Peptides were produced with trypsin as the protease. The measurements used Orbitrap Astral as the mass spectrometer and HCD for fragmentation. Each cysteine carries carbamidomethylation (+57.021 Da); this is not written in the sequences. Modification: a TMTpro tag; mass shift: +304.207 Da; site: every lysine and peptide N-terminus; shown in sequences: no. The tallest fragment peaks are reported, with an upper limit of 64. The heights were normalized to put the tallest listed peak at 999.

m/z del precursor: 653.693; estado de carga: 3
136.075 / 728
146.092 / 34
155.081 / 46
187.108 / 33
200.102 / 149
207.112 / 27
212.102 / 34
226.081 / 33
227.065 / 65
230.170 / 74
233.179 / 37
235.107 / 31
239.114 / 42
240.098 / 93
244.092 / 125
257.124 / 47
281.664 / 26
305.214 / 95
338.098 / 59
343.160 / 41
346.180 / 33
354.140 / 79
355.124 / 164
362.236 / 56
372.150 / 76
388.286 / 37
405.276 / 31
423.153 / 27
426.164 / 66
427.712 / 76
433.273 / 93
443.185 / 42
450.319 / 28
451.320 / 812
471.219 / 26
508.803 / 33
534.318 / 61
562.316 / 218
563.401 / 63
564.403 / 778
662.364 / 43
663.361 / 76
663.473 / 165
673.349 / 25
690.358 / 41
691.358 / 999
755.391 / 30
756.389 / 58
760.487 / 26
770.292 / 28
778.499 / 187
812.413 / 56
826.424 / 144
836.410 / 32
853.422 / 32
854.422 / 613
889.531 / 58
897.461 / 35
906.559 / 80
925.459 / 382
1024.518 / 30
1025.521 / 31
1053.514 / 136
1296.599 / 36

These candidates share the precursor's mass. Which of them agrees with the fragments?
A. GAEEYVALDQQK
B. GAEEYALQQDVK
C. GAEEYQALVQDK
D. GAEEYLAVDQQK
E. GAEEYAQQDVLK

E - GAEEYAQQDVLK. Matched b and y ions stand at 7 for A, 7 for B, 8 for C, 6 for D and 13 for E.

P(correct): 0.99
Assigned peaks:
* 451.32 = y1
* 564.40 = y2
* 663.47 = y3
* 778.50 = y4
* 906.56 = y5
* 362.24 = b1
* 433.27 = b2
* 562.32 = b3
* 691.36 = b4
* 854.42 = b5
* 925.46 = b6
* 1053.51 = b7
* 1296.60 = b9
* 760.49 = y4-H2O
* 889.53 = y5-NH3
* 508.80 = y6-H2O²⁺
* 755.39 = y10-NH3²⁺
* 673.35 = b4-H2O
* 836.41 = b5-H2O
* 405.28 = a2
* 534.32 = a3
* 663.36 = a4
* 826.42 = a5
* 897.46 = a6
* 1025.52 = a7
* 200.10 = int AQ
* 207.11 = int YA-CO
* 235.11 = int YA
* 244.09 = int QD
* 257.12 = int QQ
* 343.16 = int QDV
* 372.15 = int QQD
* 443.19 = int AQQD
* 471.22 = int QQDV
* 136.08 = Y immonium
* 305.21 = cleaved tag